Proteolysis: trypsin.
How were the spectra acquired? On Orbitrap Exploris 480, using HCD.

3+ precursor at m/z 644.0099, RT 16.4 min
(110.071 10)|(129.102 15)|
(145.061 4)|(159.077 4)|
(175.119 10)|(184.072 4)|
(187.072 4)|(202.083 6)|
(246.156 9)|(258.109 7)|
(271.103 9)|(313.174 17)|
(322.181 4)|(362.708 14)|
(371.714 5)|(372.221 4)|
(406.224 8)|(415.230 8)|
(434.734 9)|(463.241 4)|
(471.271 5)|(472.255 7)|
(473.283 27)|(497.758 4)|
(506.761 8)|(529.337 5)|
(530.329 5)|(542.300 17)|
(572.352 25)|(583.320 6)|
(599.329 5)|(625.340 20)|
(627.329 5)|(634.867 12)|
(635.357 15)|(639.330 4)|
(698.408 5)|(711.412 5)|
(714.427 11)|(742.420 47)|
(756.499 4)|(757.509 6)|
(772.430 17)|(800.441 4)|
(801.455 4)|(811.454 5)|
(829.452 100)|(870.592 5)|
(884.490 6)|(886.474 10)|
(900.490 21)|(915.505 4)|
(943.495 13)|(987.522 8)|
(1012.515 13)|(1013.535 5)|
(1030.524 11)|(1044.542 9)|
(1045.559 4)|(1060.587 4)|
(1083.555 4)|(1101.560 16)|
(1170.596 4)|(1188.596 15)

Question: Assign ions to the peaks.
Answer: 175.119 -> y1 +R, 246.156 -> y2 +A, 473.283 -> y4 +NI, 572.352 -> y5 +V, 772.430 -> y7 +EA, 900.490 -> y9 +AG, 987.522 -> y10 +S, 1044.542 -> y11 +G, 1188.596 -> y13 +SG, 471.271 -> b4, 542.300 -> b5 +A, 322.181 -> b6^2 +T, 742.420 -> b7 +V, 371.714 -> b7^2, 829.452 -> b8 +S, 415.230 -> b8^2, 886.474 -> b9 +G, 943.495 -> b10 +G, 472.255 -> b10^2, 1030.524 -> b11 +S, 1101.560 -> b12 +A, 1170.596 -> y13-H2O, 625.340 -> b6-H2O, 313.174 -> b6-H2O^2, 362.708 -> b7-H2O^2, 406.224 -> b8-H2O^2, 434.734 -> b9-H2O^2, 1012.515 -> b11-H2O, 506.761 -> b11-H2O^2, 1083.555 -> b12-H2O, 714.427 -> a7, 801.455 -> a8, 915.505 -> a10, 145.061 -> internal SG, 159.077 -> internal SA, 184.072 -> internal SGG-H2O, 187.072 -> internal GE, 202.083 -> internal SGG, 258.109 -> internal AGE

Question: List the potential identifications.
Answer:
1. RVTNATVSGGSAGEAVNIAR [99%]

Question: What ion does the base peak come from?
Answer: m/z 829.452 is identified as b8, representing the first 8 residues (RVTNATVS), charge 1+.

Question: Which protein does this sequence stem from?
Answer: NfeD-like C-terminal domain-containing protein (Amuc_1624, B2UM00), residues 397 to 416.